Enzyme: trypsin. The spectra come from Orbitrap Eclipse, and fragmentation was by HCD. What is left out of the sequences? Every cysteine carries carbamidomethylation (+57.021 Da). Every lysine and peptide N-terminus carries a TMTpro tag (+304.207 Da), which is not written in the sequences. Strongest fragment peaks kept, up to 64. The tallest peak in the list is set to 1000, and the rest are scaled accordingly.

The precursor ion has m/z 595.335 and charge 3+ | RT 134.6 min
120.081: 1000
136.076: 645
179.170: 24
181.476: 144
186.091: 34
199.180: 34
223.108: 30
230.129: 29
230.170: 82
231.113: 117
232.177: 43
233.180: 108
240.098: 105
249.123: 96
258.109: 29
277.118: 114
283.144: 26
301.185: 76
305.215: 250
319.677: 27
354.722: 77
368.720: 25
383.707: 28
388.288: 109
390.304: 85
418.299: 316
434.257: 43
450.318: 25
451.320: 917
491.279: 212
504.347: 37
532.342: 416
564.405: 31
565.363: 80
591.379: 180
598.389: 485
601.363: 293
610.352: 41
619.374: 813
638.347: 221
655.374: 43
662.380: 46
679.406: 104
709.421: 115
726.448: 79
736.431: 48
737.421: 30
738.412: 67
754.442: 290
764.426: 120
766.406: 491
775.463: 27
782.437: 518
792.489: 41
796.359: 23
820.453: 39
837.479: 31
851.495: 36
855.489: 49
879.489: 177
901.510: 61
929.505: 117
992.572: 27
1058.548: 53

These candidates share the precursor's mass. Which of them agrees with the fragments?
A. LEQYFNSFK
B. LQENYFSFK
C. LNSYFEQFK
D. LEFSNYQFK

Candidate C: LNSYFEQFK.

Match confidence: almost certain, 99%
Peak labels: y1 +K at 451.32; y2 +F at 598.39; y3 +Q at 726.45; y4 +E at 855.49; b1 +L at 418.30; b2 +N at 532.34; b3 +S at 619.37; b4 +Y at 782.44; b5 +F at 929.51; b6 +E at 1058.55; y3-NH3 at 709.42; y4-H2O at 837.48; b3-H2O at 601.36; b4-H2O at 764.43; a1 at 390.30; a2 at 504.35; a3 at 591.38; a4 at 754.44; a5 at 901.51; internal-EQ-H2O at 240.10; internal-FE-CO at 249.12; internal-EQ at 258.11; internal-FE at 277.12; F immonium at 120.08; Y immonium at 136.08; intact tag at 305.22